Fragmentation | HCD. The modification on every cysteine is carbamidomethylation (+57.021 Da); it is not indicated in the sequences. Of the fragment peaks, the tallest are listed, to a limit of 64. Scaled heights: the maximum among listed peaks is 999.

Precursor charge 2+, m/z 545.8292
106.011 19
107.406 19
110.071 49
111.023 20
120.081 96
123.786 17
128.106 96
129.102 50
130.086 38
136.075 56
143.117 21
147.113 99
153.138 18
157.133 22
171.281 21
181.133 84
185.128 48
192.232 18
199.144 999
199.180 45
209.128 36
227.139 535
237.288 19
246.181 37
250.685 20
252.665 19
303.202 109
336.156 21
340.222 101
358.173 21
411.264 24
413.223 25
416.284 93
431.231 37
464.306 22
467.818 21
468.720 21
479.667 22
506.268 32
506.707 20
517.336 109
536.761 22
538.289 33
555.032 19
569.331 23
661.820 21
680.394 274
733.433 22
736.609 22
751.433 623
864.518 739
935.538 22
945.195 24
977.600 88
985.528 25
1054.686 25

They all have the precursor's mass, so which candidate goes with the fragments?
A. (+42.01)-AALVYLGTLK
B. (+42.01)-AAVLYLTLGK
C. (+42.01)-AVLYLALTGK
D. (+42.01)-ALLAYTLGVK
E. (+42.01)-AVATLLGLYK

The answer is D.

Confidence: very high
Annotated peaks: [(129.102, "y1-H2O"), (130.086, "y1-NH3"), (136.075, "imm(Y)"), (147.113, "y1"), (157.133, "internal LA-CO"), (185.128, "internal LA"), (199.144, "a2"), (209.128, "b2-H2O"), (227.139, "b2"), (246.181, "y2"), (303.202, "y3"), (336.156, "internal AYT"), (340.222, "b3"), (411.264, "b4"), (416.284, "y4"), (517.336, "y5"), (680.394, "y6"), (751.433, "y7"), (864.518, "y8"), (977.600, "y9")]